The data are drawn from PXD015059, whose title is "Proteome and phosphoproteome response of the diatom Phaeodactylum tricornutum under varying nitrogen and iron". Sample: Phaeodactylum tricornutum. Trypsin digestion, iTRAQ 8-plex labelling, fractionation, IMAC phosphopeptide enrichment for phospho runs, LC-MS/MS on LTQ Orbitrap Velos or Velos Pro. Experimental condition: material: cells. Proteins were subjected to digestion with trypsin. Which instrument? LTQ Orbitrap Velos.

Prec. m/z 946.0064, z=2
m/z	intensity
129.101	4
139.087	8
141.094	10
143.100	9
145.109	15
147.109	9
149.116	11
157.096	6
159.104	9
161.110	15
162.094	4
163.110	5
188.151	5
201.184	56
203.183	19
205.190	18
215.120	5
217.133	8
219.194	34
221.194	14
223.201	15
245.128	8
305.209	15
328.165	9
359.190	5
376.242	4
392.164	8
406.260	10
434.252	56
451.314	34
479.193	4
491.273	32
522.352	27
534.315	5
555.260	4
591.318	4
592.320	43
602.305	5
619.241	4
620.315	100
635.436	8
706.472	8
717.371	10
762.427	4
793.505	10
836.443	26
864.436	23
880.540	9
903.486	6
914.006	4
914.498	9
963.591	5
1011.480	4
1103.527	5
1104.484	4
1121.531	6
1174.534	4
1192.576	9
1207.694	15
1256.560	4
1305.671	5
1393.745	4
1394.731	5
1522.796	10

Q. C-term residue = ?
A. Lysine (K).

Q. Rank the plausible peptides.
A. [+304.2054]-EGEPFM[+15.9949]SSAIAK[+304.2054]
ID confidence: 0.99

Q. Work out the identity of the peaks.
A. 217.133 -> PF-CO internal | 245.128 -> PF internal | 305.209 -> tag ion | 359.190 -> SSAI internal | 392.164 -> PFM[+15.9949] internal | 406.260 -> a_1 | 434.252 -> b_1 | 451.314 -> y_1 | 479.193 -> PFM[+15.9949]S internal | 491.273 -> b_2 | 522.352 -> y_2 | 592.320 -> a_3 | 602.305 -> b_3-H2O | 620.315 -> b_3 | 635.436 -> y_3 | 706.472 -> y_4 | 717.371 -> b_4 | 793.505 -> y_5 | 836.443 -> a_5 | 864.436 -> b_5 | 880.540 -> y_6 | 914.006 -> parent-CH4SO(2+) | 1121.531 -> b_8-CH4SO | 1192.576 -> b_9-CH4SO | 1207.694 -> y_9-CH4SO | 1256.560 -> b_9 | 1393.745 -> y_11-CH4SO

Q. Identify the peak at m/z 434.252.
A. What appears at m/z 434.252 is b_1, namely the first residue (E), charge 1+.